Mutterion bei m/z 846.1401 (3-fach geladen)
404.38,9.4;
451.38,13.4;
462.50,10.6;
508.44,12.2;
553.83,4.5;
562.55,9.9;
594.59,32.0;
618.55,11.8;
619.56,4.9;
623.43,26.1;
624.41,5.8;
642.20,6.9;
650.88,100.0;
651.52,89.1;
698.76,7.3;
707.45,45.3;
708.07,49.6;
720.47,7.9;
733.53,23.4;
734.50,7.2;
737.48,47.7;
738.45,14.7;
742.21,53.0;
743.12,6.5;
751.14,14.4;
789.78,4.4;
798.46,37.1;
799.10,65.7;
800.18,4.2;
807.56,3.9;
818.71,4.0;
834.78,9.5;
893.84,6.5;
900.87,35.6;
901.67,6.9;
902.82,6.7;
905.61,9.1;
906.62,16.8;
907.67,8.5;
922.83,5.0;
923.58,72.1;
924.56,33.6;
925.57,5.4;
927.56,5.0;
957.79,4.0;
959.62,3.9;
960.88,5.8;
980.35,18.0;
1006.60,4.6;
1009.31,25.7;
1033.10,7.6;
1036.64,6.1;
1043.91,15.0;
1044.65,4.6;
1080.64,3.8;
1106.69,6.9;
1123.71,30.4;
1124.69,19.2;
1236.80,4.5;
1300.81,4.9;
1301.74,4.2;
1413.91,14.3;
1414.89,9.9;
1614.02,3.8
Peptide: [TMTpro]-VTIDPENNLISIWNN[Deamidated]GK[TMTpro]
Est. probability: 98%
Other possibilities: none
Mods: a TMTpro tag on the N-terminus, deamidation on N15 and a TMTpro tag on K17; Chemical formula: C101[13C]14H184N24[15N]4O35; Calculated mass: 2535.3830 Da; Residues whose order the peaks leave open: T2-I3, P5-E6
Peak labels:
- 451.38: y1
- 508.44: y2
- 623.43: y3
- 737.48: y4
- 923.58: y5
- 462.50: y5++
- 1036.64: y6
- 1123.71: y7
- 562.55: y7++
- 1236.80: y8
- 789.78: y11++
- 404.38: b1
- 618.55: b3
- 733.53: b4
- 959.62: b6
- 594.59: b8++
- 1300.81: b9
- 650.88: b9++
- 1413.91: b10
- 707.45: b10++
- 751.14: b11++
- 1614.02: b12
- 807.56: b12++
- 900.87: b13++
- 957.79: b14++
- 1043.91: b16++
- 720.47: y4-NH3
- 905.61: y5-H2O
- 906.62: y5-NH3
- 1106.69: y7-NH3
- 742.21: b11-H2O++
- 798.46: b12-H2O++
- 619.56: b3 isotope
- 624.41: y3 isotope
- 734.50: b4 isotope
- 738.45: y4 isotope
- 907.67: y5-NH3 isotope
- 924.56: y5 isotope
- 1124.69: y7 isotope
- 1301.74: b9 isotope
- 1414.89: b10 isotope

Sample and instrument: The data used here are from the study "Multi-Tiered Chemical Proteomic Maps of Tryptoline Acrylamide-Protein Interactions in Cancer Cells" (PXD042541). The biological material was derived from Homo sapiens. Conditions of this sample: strain: Ramos; material: cells. Proteolysis: trypsin. Precursors were fragmented using CID. Fragments were measured at unit resolution, so match them within 0.5 m/z.